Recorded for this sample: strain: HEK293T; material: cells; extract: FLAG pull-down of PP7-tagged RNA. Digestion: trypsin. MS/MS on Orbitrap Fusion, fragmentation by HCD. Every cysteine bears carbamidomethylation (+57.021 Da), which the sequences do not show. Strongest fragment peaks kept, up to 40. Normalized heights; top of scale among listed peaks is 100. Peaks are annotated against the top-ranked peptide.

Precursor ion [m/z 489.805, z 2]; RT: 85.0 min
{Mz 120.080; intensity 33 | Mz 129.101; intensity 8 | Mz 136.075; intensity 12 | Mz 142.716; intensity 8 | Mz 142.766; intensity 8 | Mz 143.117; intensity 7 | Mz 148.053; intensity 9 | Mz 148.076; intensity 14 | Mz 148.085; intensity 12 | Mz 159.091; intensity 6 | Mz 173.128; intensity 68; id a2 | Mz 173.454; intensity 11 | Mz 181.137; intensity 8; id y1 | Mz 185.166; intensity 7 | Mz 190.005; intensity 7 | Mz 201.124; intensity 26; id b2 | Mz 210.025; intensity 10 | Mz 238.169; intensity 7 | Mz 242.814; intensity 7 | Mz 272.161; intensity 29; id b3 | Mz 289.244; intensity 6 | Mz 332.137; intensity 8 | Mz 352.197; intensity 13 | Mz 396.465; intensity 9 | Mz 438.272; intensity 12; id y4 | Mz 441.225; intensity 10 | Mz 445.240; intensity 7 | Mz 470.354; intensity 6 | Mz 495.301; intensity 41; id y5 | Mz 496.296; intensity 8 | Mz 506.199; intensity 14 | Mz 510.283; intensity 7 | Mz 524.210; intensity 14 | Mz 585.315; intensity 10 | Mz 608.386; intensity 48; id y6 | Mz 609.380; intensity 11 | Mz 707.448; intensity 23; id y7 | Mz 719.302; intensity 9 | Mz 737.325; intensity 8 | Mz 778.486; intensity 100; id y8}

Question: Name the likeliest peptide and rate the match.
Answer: TVAVIGGISR(+6) (0.99)

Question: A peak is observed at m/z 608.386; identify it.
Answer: The peak at m/z 608.386 is y6: the last 6 residues (IGGISR), charge 1+.

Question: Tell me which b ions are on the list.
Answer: b2 and b3.